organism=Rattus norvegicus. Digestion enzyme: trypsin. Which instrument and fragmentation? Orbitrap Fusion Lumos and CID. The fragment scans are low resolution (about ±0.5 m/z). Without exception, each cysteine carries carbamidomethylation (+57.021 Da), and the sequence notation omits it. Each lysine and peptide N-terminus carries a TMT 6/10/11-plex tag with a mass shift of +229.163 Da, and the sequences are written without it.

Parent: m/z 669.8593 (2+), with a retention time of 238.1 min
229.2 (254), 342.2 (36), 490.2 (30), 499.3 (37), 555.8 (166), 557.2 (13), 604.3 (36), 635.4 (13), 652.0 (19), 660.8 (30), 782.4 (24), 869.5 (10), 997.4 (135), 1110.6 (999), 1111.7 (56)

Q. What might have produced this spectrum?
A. EFEFSQLPL (very high, 99%)

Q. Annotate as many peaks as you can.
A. y_2 (229.2), y_3 (342.2), b_3 (635.4), precursor-H2O++ (660.8), b_4 (782.4), b_5 (869.5), b_6 (997.4), b_7 (1110.6), b_7 M+1 (1111.7)

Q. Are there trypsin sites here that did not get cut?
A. Missed sites: 0.

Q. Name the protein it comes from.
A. Signal recognition particle receptor subunit beta (Srprb, Q4FZX7), residues 229 to 237 (shared; other genes: 1).

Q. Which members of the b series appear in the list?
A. b3, b4, b5, b6 and b7.

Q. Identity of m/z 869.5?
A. m/z: 869.5 | Ion: b_5 | Description: the first 5 residues (EFEFS), charge 1+